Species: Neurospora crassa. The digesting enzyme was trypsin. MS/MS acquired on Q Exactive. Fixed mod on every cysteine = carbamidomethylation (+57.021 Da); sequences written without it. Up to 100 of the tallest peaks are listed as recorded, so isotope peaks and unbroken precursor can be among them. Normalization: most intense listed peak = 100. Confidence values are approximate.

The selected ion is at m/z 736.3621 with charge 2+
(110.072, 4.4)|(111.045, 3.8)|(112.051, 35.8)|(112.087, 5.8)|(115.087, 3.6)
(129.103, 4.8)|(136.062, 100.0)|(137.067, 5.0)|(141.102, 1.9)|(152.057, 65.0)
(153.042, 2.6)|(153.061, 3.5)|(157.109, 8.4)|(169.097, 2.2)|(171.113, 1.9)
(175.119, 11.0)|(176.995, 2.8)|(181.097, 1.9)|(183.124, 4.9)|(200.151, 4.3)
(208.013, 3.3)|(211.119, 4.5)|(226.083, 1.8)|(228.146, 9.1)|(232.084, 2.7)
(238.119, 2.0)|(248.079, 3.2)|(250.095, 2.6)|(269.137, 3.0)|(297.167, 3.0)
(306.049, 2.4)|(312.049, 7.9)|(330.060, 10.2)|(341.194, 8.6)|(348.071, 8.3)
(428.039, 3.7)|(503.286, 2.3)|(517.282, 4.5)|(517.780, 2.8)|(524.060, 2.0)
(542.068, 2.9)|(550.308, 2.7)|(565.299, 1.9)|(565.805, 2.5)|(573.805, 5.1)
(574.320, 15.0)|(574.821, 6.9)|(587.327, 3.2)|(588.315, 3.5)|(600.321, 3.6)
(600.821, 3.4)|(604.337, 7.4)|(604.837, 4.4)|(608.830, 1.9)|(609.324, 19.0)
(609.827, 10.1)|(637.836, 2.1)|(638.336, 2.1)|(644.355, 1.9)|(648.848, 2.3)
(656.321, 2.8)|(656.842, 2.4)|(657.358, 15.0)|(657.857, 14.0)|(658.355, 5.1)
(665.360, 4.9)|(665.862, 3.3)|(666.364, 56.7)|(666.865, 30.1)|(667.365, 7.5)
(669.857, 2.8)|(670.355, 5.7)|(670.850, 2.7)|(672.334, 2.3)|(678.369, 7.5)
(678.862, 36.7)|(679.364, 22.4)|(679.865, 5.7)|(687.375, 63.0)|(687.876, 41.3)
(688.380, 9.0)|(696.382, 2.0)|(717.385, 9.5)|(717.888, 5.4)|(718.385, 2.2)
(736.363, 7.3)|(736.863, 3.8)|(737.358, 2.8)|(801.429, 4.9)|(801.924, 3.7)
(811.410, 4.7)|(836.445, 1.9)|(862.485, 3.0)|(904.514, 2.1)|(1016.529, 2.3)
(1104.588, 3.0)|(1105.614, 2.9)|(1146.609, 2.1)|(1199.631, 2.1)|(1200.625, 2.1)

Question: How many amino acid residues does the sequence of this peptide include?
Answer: Its length is 13 residues.

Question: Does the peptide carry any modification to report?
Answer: Yes, report phosphorylation on S12.

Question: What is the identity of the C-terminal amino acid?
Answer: R, arginine.

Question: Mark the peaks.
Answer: 687.375 precursor-H3PO4 2+, 687.876 precursor-H3PO4 2+ isotope, 609.324 y12-H3PO4 2+, 175.119 y1, 609.827 y12-H3PO4 2+ isotope, 228.146 b2, 688.380 precursor-H3PO4 2+ 2nd isotope, 341.194 y3-H3PO4, 157.109 y1-H2O, 736.363 precursor 2+, 112.087 R-NH3 immonium, 573.805 y11-H3PO4 2+, 211.119 b2-NH3, 517.282 b10 2+, 200.151 a2, 736.863 precursor 2+ isotope, 600.321 b12-H3PO4 2+, 600.821 b12-H3PO4 2+ isotope, 737.358 precursor 2+ 2nd isotope, 517.780 b10 2+ isotope, 550.308 b6, 565.805 b11 2+, 1016.529 b10-NH3, 1200.625 b12-H3PO4 isotope, 1199.631 b12-H3PO4, 904.514 b9, 1146.609 y11-H3PO4

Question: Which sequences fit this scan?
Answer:
1) RAPPGAPTREPS[Phospho]R - 0.99

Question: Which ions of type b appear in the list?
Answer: b2, b6, b9, b10 and b11.

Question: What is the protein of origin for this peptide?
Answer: non-specific serine/threonine protein kinase (stk-23, Q1K4T2), residues 193 to 205.

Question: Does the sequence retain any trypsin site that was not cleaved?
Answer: Cleavage did not occur after R1 and R9; the total is 2.

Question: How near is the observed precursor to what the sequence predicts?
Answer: Against the calculated m/z of 736.3619, the error is +0.3 ppm.